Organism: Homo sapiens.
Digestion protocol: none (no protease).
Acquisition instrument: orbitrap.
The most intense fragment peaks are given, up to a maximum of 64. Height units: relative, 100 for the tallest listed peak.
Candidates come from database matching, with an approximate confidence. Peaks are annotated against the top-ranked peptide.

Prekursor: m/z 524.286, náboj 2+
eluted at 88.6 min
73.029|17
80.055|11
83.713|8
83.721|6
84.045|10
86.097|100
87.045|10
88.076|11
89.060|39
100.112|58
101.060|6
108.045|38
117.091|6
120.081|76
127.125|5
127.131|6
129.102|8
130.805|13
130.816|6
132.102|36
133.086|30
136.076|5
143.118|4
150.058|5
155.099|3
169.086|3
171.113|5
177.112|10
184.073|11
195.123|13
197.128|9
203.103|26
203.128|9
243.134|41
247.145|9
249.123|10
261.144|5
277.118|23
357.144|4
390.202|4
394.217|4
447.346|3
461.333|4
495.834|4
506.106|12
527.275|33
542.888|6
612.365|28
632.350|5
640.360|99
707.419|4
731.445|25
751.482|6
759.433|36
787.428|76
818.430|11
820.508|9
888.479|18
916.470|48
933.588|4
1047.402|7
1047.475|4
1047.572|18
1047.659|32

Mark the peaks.
86.097 [imm. L/I]; 640.360 [b6]; 120.081 [imm. F]; 787.428 [b7]; 916.470 [b8]; 243.134 [y2-H2O]; 759.433 [a7]; 132.102 [y1]; 527.275 [b5]; 612.365 [a6]; 277.118 [int(FE)]; 1047.572 [p]; 888.479 [a8]; 84.045 [imm. E-H2O]; 249.123 [int(FE-CO)]; 261.144 [y2]; 394.217 [b7^2+]; 390.202 [y3-H2O]

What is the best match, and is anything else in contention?
RPAMAIFEL (confidence 0.98)

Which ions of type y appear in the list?
y1 and y2.